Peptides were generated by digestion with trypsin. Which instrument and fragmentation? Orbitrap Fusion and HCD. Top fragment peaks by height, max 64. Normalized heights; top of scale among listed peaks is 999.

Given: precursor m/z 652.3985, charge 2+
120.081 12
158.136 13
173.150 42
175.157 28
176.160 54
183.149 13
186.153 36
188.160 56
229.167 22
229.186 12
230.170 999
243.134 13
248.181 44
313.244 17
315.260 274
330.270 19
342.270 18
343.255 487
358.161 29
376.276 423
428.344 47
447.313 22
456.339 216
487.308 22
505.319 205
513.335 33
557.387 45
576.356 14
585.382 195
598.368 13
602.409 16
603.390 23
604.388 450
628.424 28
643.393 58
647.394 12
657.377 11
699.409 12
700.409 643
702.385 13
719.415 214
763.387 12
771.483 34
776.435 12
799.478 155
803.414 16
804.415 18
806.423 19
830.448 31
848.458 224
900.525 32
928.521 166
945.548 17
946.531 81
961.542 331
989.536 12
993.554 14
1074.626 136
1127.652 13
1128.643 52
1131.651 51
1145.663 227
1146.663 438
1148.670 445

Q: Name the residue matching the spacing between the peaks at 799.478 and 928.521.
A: The gap amounts to 129.043; the matching residue is glutamate (E) at residue mass 129.043.

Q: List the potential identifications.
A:
* [TMT6plex]-LLEDVEK[TMT6plex] (0.99)

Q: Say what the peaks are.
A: 230.170 [whole tag]; 243.134 [int(LE)]; 315.260 [a1+]; 343.255 [b1+]; 358.161 [int(LED)]; 376.276 [y1+]; 428.344 [a2+]; 456.339 [b2+]; 487.308 [y2-H2O+]; 505.319 [y2+]; 557.387 [a3+]; 585.382 [b3+]; 604.388 [y3+]; 643.393 [precursor-H2O++]; 700.409 [b4+]; 702.385 [y4-NH3+]; 719.415 [y4+]; 771.483 [a5+]; 799.478 [b5+]; 830.448 [y5-H2O+]; 848.458 [y5+]; 900.525 [a6+]; 928.521 [b6+]; 961.542 [y6+]

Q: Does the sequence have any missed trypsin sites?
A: None present.